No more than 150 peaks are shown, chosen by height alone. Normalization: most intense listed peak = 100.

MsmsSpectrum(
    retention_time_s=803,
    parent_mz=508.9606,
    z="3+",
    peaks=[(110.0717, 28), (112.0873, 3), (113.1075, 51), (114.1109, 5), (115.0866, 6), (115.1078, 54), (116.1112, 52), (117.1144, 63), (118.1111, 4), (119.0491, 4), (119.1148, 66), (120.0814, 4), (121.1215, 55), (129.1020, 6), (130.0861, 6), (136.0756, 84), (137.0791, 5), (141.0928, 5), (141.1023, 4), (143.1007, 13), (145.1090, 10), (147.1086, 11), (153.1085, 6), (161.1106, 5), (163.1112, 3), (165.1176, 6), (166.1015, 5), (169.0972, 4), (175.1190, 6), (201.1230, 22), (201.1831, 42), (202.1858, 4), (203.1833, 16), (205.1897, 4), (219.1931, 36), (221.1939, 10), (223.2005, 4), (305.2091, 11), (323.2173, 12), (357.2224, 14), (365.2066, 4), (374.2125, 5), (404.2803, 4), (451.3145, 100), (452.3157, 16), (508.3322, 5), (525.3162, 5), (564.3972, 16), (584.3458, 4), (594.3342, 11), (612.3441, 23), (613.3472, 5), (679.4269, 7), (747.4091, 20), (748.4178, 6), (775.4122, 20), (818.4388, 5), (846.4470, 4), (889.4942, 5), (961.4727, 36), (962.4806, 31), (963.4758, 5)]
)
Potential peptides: {"LSRPASYADIK[+304.2054]": "99%"}
PTMs: an iTRAQ 8-plex tag on K11 | Chemical formula: C61[13C]7H113N18[15N]O20 | Calculated mass: 1523.8614 Da | Intensity explained: 74% | Cleavages seen: 8 of 10 | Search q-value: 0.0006
Peak identities: y1 451.3145 | y2 564.3972 | y3 679.4269 | b2 201.1230 | b3 357.2224 | b5 525.3162 | b6 612.3441 | b7 775.4122 | b8 846.4470 | b9 961.4727 | b6-H2O 594.3342 | a6 584.3458 | a7 747.4091 | int(PA-CO) 141.1023 | int(PA) 169.0972 | immonium R-NH3 112.0873 | immonium Y 136.0756 | tag ion 305.2091 | tag reporter 113.1075 | tag reporter 114.1109 | tag reporter 115.1078 | tag reporter 116.1112 | tag reporter 117.1144 | tag reporter 118.1111 | tag reporter 119.1148 | tag reporter 121.1215 | immonium Y iso1 137.0791 | y1 iso1 452.3157 | b6 iso1 613.3472 | a7 iso1 748.4178 | b9 iso1 962.4806 | b9 iso2 963.4758

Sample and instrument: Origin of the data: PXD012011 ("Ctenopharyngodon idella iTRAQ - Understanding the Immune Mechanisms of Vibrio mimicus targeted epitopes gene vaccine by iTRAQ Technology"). Species sampled: Ctenopharyngodon idella. The digest was prepared with trypsin. Measurements were performed with Q Exactive as the instrument.